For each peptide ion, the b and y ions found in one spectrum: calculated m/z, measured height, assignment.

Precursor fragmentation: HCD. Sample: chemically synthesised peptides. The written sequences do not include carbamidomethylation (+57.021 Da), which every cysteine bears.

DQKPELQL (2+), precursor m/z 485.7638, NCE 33
132.102 100 y_1
244.093 80 b_2
260.160 22 y_2
299.645 7 b_5 2+
356.187 18 b_6 2+
372.188 18 b_3
420.217 3 b_7 2+
469.241 8 b_4
598.283 79 b_5
599.340 8 y_5
711.367 73 b_6
727.435 47 y_6
839.426 18 b_7

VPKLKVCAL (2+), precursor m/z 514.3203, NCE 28
132.102 3 y_1
197.128 6 b_2
203.139 3 y_2
325.223 2 b_3
363.170 3 y_3
413.254 1 b_7 2+
416.260 14 y_7 2+
438.307 2 b_4
448.773 6 b_8 2+
462.238 1 y_4
464.786 100 y_8 2+
566.402 3 b_5
590.333 5 y_5
665.471 2 b_6
703.417 18 y_6
825.502 2 b_7
831.512 20 y_7
896.539 1 b_8
928.565 11 y_8

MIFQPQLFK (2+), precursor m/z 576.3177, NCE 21
147.113 4 y_1
245.132 63 b_2
294.181 5 y_2
380.721 1 y_6 2+
392.200 11 b_3
407.265 2 y_3
454.255 34 y_7 2+
510.797 6 y_8 2+
520.259 13 b_4
535.324 1 y_4
617.312 1 b_5
632.377 56 y_5
745.370 1 b_6
760.435 15 y_6
858.454 2 b_7
907.504 100 y_7
1005.523 3 b_8
1020.588 7 y_8

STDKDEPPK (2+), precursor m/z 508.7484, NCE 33
147.113 17 y_1
189.087 18 b_2
244.166 49 y_2
304.114 3 b_3
341.218 100 y_3
357.195 6 y_6 2+
387.169 7 b_7 2+
414.709 15 y_7 2+
432.209 5 b_4
465.232 20 y_8 2+
470.261 19 y_4
547.236 26 b_5
585.288 21 y_5
676.278 54 b_6
713.383 15 y_6
773.331 18 b_7
828.410 45 y_7
870.384 3 b_8
929.457 3 y_8

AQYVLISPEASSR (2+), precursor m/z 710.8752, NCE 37
175.119 17 y_1
200.103 100 b_2
262.151 3 y_2
349.183 2 y_3
363.166 44 b_3
420.220 23 y_4
462.235 9 b_4
549.263 3 y_5
575.319 2 b_5
646.315 32 y_6
733.348 71 y_7
846.432 62 y_8
959.516 73 y_9
1058.584 30 y_10
1221.647 23 y_11

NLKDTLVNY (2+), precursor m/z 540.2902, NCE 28
182.081 76 y_1
228.134 18 b_2
296.124 90 y_2
343.198 5 b_6 2+
356.229 8 b_3
392.732 3 b_7 2+
395.193 5 y_3
449.753 1 b_8 2+
471.256 16 b_4
572.304 24 b_5
609.324 2 y_5
685.388 100 b_6
784.456 68 b_7
852.446 19 y_7
898.499 18 b_8
965.530 1 y_8

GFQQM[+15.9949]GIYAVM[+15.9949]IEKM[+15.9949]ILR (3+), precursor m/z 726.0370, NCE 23
175.119 3 y_1
205.097 20 b_2
333.156 24 b_3
338.712 1 y_5 2+
461.214 9 b_4
533.293 3 y_8 2+
582.828 3 y_9 2+
608.250 14 b_5
618.346 8 y_10 2+
699.878 39 y_11 2+
756.420 7 y_12 2+
778.355 3 b_7
784.931 79 y_13 2+
858.448 61 y_14 2+
922.478 100 y_15 2+
986.507 36 y_16 2+
1065.579 2 y_8